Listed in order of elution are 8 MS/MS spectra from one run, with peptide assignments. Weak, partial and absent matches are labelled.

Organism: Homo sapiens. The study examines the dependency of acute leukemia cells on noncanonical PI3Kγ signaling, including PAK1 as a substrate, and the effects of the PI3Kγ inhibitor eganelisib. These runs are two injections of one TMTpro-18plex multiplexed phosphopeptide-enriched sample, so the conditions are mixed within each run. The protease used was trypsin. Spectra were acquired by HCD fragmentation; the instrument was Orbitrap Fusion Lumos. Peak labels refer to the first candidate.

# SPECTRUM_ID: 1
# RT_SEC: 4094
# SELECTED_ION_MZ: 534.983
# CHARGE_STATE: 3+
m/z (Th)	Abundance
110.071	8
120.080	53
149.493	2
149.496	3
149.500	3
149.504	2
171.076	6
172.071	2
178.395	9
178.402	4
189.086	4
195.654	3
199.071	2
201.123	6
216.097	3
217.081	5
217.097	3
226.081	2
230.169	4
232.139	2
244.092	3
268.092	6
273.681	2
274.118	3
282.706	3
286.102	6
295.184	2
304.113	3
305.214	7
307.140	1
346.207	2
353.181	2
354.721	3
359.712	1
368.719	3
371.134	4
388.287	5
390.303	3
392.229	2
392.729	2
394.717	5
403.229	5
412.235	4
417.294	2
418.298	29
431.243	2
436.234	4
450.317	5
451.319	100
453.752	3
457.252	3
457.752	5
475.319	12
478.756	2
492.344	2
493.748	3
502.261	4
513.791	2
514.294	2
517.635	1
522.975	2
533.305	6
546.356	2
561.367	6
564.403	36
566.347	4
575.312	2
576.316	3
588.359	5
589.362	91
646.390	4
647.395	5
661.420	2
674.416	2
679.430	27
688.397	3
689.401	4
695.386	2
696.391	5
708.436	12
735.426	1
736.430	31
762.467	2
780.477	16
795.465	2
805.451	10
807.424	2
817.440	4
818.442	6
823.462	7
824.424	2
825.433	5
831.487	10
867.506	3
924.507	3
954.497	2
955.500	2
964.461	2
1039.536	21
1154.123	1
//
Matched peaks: 120.080 imm F; 171.076 internal ST-H2O; 172.071 internal GN; 189.086 internal ST; 199.071 internal TD-H2O; 217.081 internal TD; 282.706 y2++; 286.102 internal STD-H2O; 304.113 internal STD; 305.214 tag ion; 390.303 a1+; 418.298 b1+; 451.319 y1+; 475.319 b2+; 561.367 a3+; 564.403 y2+; 589.362 b3+; 661.420 y3-H2O+; 679.430 y3+; 708.436 a4+; 736.430 b4+; 762.467 y4-H2O+; 780.477 y4+; 795.465 a5+; 805.451 b5-H2O+; 823.462 b5+; 867.506 y5+; 924.507 b6+; 1039.536 b7+
First choice: [TMTpro]-IGNFSTDIK[TMTpro]
Assignment confidence: confident

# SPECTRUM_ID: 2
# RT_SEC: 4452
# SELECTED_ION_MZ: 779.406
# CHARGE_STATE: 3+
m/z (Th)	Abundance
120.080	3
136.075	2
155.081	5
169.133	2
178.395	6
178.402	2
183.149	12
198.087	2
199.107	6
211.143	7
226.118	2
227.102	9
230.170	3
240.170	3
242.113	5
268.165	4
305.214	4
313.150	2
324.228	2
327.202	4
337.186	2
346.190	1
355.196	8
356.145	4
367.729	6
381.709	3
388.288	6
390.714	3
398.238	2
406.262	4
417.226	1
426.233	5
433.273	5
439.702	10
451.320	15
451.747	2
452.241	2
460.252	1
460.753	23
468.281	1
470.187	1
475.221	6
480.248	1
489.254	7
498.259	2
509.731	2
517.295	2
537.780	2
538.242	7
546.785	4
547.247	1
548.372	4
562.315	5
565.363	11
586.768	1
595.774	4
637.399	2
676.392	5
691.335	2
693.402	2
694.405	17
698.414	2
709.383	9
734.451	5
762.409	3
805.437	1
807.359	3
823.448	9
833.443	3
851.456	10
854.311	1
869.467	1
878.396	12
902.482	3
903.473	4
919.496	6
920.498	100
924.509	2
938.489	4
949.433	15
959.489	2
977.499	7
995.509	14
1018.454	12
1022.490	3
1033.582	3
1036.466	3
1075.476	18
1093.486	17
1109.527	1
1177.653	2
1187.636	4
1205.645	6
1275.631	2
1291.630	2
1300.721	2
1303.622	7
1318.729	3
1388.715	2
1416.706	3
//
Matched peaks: 120.080 imm F; 155.081 internal GP; 183.149 internal PL-CO; 199.107 internal PE-CO; 211.143 internal PL; 227.102 internal PE; 242.113 internal SGP; 268.165 internal GPL; 305.214 tag ion; 313.150 internal ASGP; 324.228 internal PLI; 355.196 internal SGPL; 356.145 internal PEE; 406.262 b1+; 451.320 y1+; 451.747 y5-H2O++; 452.241 y5-NH3++; 460.753 y5++; 470.187 internal PEEN; 517.295 y6++; 562.315 b3-H3PO4+; 565.363 y2+; 676.392 y3-H2O+; 694.405 y3+; 709.383 b4-H3PO4+; 805.437 y4-H2O+; 807.359 b4+; 823.448 y4+; 851.456 b6-H3PO4+; 878.396 b5+; 902.482 y5-H2O+; 903.473 y5-NH3+; 920.498 y5+; 938.489 b7-H3PO4+; 949.433 b6+; 995.509 b8-H3PO4+; 1018.454 b7-H2O+; 1033.582 y6+; 1036.466 b7+; 1075.476 b8-H2O+; 1093.486 b8+; 1205.645 b10-H3PO4+; 1275.631 a10+; 1303.622 b10+; 1318.729 b11-H3PO4+; 1388.715 a11+; 1416.706 b11+
First choice: [TMTpro]-TS[Phospho]SFAASGPLIPEENK[TMTpro]
Assignment confidence: tentative
Alternatives: [TMTpro]-TSS[Phospho]FAASGPLIPEENK[TMTpro] [tentative]

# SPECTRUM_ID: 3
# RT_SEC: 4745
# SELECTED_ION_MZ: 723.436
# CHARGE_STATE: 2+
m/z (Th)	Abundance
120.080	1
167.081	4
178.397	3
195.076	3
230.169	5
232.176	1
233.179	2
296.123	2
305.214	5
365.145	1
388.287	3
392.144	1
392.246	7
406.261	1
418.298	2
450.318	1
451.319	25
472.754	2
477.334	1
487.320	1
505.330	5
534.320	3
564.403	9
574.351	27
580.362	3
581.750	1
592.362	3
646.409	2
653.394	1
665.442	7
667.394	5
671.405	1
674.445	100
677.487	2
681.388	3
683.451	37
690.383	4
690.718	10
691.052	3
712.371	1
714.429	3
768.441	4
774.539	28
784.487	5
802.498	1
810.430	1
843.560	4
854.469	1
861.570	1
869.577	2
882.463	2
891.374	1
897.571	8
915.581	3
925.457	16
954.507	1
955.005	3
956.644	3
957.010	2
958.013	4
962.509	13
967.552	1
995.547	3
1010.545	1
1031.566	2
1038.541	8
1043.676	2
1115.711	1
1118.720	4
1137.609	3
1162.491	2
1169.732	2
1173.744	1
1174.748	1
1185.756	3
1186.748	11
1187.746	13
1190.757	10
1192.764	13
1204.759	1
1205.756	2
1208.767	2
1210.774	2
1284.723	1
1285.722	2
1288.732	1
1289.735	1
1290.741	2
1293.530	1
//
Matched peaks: 305.214 tag ion; 392.246 b1+; 451.319 y1+; 477.334 a2+; 487.320 b2-H2O+; 505.330 b2+; 564.403 y2+; 574.351 b3-H3PO4+; 671.405 b4-H3PO4+; 674.445 p-H3PO4++; 677.487 y3+; 714.429 p-H2O++; 774.539 y4+; 784.487 b5-H3PO4+; 843.560 y5-H3PO4+; 854.469 a5+; 882.463 b5+; 897.571 b6-H3PO4+; 956.644 y6-H3PO4+; 967.552 a6+; 995.547 b6+
First choice: [TMTpro]-SLS[Phospho]PLIK[TMTpro]
Assignment confidence: confident

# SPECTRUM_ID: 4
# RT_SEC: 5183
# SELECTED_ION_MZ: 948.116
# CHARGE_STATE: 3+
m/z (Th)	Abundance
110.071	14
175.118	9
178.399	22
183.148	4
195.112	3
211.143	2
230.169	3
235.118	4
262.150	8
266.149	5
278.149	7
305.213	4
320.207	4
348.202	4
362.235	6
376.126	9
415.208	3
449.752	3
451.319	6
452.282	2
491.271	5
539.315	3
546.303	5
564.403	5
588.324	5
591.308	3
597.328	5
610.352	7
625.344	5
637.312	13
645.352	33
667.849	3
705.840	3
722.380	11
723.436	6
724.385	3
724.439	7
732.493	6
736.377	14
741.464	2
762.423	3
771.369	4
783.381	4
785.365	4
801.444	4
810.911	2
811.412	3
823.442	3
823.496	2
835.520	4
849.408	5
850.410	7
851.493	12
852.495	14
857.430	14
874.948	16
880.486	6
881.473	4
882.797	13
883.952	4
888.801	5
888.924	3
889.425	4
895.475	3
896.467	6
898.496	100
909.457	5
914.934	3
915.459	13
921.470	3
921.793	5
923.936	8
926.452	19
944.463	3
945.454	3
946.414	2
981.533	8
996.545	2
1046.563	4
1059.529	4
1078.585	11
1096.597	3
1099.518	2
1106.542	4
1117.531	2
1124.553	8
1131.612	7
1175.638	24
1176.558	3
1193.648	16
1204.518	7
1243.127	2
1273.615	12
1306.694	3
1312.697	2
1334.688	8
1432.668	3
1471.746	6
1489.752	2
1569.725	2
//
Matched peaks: 110.071 imm H; 175.118 y1+; 183.148 internal PL-CO; 195.112 internal PP; 211.143 internal PL; 235.118 internal HP; 305.213 tag ion; 348.202 internal PLH; 362.235 b1+; 376.126 internal PPT[Phospho]; 449.752 y8++; 491.271 y9-H3PO4++; 546.303 internal PTPLH; 588.324 y11-H3PO4++; 591.308 y5+; 637.312 y11++; 645.352 b4+; 705.840 y12++; 736.377 b12-H3PO4++; 785.365 b12++; 801.444 y7+; 810.911 y14++; 811.412 y14++ isotope; 857.430 b6+; 880.486 y8-H2O+; 881.473 y8-NH3+; 898.496 y8+; 915.459 p-H3PO4+++; 923.936 b15-H3PO4++; 926.452 b7-H3PO4+; 944.463 y17-H3PO4++; 981.533 y9-H3PO4+; 1078.585 y10-H3PO4+; 1124.553 b9-H3PO4+; 1175.638 y11-H3PO4+; 1176.558 y10+; 1204.518 b9-H2O+; 1273.615 y11+; 1312.697 y12-H3PO4+; 1334.688 b11-H3PO4+; 1432.668 b11+; 1471.746 b12-H3PO4+; 1569.725 b12+
First choice: [TMTpro]-GPGEPDS[Phospho]PTPLHPPT[Phospho]PPILSTDR
Assignment confidence: leaning
Alternatives: [TMTpro]-GPGEPDSPT[Phospho]PLHPPT[Phospho]PPILSTDR [doubtful]

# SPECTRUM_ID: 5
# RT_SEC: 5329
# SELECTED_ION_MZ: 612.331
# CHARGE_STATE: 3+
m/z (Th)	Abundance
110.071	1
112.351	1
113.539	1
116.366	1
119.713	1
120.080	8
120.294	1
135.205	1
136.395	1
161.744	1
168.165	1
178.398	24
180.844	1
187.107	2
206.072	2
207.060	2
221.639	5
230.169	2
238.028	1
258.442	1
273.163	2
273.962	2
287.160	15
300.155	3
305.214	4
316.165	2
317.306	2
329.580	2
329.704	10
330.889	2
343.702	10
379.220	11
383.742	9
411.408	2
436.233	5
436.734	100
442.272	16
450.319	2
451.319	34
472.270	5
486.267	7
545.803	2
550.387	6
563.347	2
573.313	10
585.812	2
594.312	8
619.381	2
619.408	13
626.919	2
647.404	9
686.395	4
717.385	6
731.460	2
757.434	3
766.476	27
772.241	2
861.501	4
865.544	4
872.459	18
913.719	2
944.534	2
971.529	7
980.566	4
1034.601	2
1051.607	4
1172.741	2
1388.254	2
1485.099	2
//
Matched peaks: 110.071 imm H; 120.080 imm F; 221.639 b1++; 287.160 b2++; 300.155 internal LAD; 305.214 tag ion; 343.702 b3++; 379.220 b4++; 383.742 y4-H3PO4++; 436.734 b5++; 442.272 b1+; 451.319 y1+; 486.267 b6++; 550.387 y2+; 573.313 b2+; 594.312 b8-H3PO4++; 619.408 y3-H3PO4+; 686.395 b3+; 717.385 y3+; 757.434 b4+; 766.476 y4-H3PO4+; 865.544 y5-H3PO4+; 872.459 b5+; 971.529 b6+; 980.566 y6-H3PO4+; 1051.607 y7-H3PO4+
First choice: [TMTpro]-HMLADVFS[Phospho]VK[TMTpro]
Assignment confidence: confident

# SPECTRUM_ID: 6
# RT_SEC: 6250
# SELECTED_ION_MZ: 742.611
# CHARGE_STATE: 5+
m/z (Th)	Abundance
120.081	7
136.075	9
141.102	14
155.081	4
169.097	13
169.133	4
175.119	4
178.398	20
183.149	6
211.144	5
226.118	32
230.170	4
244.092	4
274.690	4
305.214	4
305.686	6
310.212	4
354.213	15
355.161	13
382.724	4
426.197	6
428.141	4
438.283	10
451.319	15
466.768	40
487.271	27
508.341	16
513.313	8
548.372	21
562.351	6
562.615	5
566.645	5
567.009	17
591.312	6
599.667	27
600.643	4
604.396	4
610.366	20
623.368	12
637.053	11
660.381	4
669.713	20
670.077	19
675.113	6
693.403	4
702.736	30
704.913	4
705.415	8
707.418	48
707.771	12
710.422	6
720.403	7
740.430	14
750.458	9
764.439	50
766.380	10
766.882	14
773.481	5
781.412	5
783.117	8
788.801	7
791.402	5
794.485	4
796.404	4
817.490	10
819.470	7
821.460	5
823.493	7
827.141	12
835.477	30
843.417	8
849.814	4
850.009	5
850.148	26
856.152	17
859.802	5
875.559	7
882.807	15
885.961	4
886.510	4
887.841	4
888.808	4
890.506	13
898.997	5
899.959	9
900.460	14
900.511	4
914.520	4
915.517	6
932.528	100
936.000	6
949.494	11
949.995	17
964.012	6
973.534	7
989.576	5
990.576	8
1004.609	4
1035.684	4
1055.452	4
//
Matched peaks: 141.102 internal PA-CO; 155.081 internal GP; 169.097 internal PA; 175.119 y1+; 183.149 internal PI-CO; 211.144 internal PI; 226.118 internal PQ; 244.092 internal QD; 305.214 tag ion; 305.686 y5++; 310.212 internal VPI; 354.213 y6++; 382.724 y7++; 466.768 y9++; 487.271 b3-H3PO4++; 513.313 y4+; 566.645 b6+++; 599.667 b7+++; 610.366 y5+; 669.713 b9+++; 702.736 b10+++; 707.418 y6+; 740.430 b11+++; 764.439 y7+; 783.117 b12+++; 821.460 b13+++; 835.477 y8+; 850.009 b7-H3PO4++; 859.802 b14+++; 886.510 b2-H2O+; 888.808 b15+++; 898.997 b7++; 932.528 y9+; 973.534 b3-H3PO4+; 1004.609 b10-H3PO4++
First choice: [TMTpro]-S[Phospho]K[TMTpro]S[Phospho]PPK[TMTpro]VPIVIQDDSLPAGPPPQIR
Assignment confidence: confident

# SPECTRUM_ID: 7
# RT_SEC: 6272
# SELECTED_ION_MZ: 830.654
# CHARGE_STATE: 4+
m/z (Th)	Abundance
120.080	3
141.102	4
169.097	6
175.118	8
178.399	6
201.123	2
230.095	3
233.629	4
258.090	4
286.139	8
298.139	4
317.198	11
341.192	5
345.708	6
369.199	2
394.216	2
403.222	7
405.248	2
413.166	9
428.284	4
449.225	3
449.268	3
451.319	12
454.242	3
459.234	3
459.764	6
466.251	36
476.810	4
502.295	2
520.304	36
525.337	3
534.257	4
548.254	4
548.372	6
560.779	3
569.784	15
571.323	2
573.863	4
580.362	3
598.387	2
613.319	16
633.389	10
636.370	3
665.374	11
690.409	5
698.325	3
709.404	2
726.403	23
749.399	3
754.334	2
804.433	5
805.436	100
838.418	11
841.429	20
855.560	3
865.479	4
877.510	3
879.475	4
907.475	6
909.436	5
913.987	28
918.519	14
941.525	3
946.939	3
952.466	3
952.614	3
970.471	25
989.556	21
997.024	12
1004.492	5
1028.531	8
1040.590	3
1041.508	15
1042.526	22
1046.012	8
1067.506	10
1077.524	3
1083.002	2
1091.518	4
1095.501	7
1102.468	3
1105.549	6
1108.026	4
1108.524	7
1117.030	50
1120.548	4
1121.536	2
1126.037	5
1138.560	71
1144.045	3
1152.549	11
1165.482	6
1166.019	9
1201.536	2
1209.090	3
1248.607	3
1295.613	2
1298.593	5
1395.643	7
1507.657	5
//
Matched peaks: 120.080 imm F; 141.102 internal AP-CO; 169.097 internal AP; 175.118 y1+; 230.095 internal PC[Carbamidomethyl]-CO; 233.629 y4++; 258.090 internal PC[Carbamidomethyl]; 286.139 internal LGD; 298.139 internal PAE; 341.192 internal PSR; 369.199 y3+; 413.166 internal PAED; 449.225 y4-NH3+; 449.268 b2+; 466.251 y4+; 502.295 b3-H2O+; 520.304 b3+; 560.779 y10-H2O++; 569.784 y10++; 613.319 y5+; 633.389 b4+; 665.374 b11++; 690.409 b5+; 698.325 y12++; 726.403 y6+; 805.436 b6+; 841.429 y7+; 879.475 b15++; 913.987 b16-H3PO4++; 918.519 b7+; 946.939 y17-H3PO4++; 952.466 y8-H2O+; 970.471 y8+; 989.556 b8+; 1041.508 y9+; 1042.526 b18-H3PO4++; 1083.002 b18-NH3++; 1091.518 b18++; 1117.030 y20-H3PO4++; 1120.548 y10-H2O+; 1121.536 y10-NH3+; 1138.560 y10+; 1152.549 y21-H3PO4++; 1166.019 y20++; 1201.536 y21++; 1209.090 y22-H3PO4++; 1248.607 b22-H3PO4++; 1298.593 y11+; 1395.643 y12+
First choice: [TMTpro]-GSALGDLAPSRPPSFS[Phospho]PC[Carbamidomethyl]PAEDLFPGHR
Assignment confidence: fairly confident
Alternatives: [TMTpro]-GSALGDLAPSRPPS[Phospho]FSPC[Carbamidomethyl]PAEDLFPGHR [doubtful]

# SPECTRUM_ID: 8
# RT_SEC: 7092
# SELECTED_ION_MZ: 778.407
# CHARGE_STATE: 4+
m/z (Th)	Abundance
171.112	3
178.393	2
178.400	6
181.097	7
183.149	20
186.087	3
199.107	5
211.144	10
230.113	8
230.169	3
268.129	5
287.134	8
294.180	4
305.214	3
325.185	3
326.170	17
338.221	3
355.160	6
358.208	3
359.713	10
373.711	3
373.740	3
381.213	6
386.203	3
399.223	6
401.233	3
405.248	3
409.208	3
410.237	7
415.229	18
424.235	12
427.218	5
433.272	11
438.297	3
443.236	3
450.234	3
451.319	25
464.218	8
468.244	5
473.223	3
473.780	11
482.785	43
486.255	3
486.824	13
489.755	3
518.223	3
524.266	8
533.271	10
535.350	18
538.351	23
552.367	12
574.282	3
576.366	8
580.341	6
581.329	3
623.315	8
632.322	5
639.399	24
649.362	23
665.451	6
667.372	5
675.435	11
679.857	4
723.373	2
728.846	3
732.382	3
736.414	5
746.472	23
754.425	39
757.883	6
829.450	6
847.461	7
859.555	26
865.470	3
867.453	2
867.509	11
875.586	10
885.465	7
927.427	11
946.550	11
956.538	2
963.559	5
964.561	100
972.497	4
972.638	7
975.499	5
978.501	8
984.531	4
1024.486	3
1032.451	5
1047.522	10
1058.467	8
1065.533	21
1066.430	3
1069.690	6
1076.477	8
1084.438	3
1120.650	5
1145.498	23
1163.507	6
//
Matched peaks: 171.112 internal PT-CO; 181.097 internal PT-H2O; 183.149 internal PL-CO; 186.087 internal QG; 199.107 internal PT; 211.144 internal PL; 230.113 internal TQ; 287.134 internal TQG; 305.214 tag ion; 326.170 internal PLD; 386.203 internal TQGV; 399.223 internal SPTL; 427.218 internal PLDT; 433.272 b1+; 451.319 y1+; 473.780 y6-H2O++; 482.785 y6++; 486.255 internal PTLSS; 538.351 y2+; 580.341 b2+; 639.399 y3+; 649.362 b3-H3PO4+; 736.414 y4-H2O+; 754.425 y4+; 847.461 b5-H3PO4+; 867.509 y5+; 927.427 b5-H2O+; 946.550 y6-H2O+; 964.561 y6+; 978.501 b6-H3PO4+; 1058.467 b6-H2O+; 1065.533 b7-H3PO4+; 1076.477 b6+; 1120.650 y8+; 1145.498 b7-H2O+; 1163.507 b7+
First choice: [TMTpro]-QFS[Phospho]PTMSPTLSSITQGVPLDTSK[TMTpro]
Assignment confidence: confident